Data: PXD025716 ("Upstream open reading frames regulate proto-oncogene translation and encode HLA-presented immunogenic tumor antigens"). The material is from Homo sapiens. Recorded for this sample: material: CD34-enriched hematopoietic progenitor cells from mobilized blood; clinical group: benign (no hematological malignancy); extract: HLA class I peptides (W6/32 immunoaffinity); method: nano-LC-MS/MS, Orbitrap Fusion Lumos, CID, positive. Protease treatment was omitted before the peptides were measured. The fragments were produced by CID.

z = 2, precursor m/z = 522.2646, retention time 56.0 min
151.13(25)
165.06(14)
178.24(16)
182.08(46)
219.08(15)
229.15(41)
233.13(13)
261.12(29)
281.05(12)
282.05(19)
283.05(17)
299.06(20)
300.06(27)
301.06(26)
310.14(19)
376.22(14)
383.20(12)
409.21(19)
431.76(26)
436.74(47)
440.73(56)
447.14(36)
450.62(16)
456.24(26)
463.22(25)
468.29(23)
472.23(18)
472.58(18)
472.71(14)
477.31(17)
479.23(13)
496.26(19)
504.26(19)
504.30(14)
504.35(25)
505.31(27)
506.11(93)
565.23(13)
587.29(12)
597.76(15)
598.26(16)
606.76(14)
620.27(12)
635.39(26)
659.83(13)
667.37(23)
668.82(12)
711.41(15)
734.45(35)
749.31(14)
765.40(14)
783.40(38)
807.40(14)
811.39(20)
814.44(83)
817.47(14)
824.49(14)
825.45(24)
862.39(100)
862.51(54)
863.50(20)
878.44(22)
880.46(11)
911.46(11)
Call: YPSSLMKAF - 99%
Modifications: none
Chemical formula: C49H74N10O13S
Monoisotopic mass: 1042.5158 Da
Mass error: -1.1 ppm
Intensity explained: 15%
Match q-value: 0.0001
Source protein: Protein NYNRIN (NYNRIN, Q9P2P1)
Protein positions: 1876-1884
Organism: Homo sapiens
Observed mass: 1042.515 Da
Residues whose order the peaks leave open: S3-L5, M6-K7
Peak assignments:
  496.26 y4
  783.40 y7
  880.46 y8
  440.73 y8++
  261.12 b2
  807.40 b7
  878.44 b8
  479.23 y4-NH3
  765.40 y7-H2O
  383.20 y7-H2O++
  233.13 a2